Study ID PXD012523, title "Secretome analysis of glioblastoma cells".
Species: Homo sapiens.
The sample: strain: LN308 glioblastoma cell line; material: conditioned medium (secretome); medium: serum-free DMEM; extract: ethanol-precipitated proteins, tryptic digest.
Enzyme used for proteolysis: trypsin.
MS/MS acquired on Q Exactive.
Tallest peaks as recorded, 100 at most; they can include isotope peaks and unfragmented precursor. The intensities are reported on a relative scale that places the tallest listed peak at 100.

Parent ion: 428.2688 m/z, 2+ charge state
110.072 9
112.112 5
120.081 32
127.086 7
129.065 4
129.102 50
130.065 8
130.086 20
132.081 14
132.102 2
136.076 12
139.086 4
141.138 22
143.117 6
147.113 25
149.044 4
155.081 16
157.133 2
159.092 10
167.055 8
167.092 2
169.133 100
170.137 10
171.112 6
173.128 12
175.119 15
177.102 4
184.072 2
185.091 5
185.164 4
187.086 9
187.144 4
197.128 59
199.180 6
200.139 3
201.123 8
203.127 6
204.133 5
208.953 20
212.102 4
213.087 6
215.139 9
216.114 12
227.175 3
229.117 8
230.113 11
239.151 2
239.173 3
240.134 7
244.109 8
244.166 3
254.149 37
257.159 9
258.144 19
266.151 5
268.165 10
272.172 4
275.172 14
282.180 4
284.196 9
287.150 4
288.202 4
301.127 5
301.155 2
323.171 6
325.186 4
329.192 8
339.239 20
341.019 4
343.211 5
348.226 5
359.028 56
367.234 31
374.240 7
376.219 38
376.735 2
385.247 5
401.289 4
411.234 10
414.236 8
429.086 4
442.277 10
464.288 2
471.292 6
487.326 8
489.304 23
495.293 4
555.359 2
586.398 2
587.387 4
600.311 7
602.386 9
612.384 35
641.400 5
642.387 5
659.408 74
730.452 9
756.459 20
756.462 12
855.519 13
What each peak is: 129.102 is y1-H2O, 130.086 is y1-NH3, 147.113 is y1, 169.133 is a2, 170.137 is a2 iso1, 197.128 is b2, 254.149 is b3, 257.159 is y2-H2O, 258.144 is y2-NH3, 275.172 is y2, 284.196 is internal GLL, 339.239 is a4, 367.234 is b4, 376.219 is y3, 385.247 is internal GLLT, 471.292 is y4-H2O, 489.304 is y4, 602.386 is y5, 641.400 is y6-H2O, 642.387 is y6-NH3, 659.408 is y6, 730.452 is y7
Likeliest peptide: (+26.02)-VAGLLTQK
Conf.: favoured
Other contenders: none close
Precursor neutral mass: 854.523 Da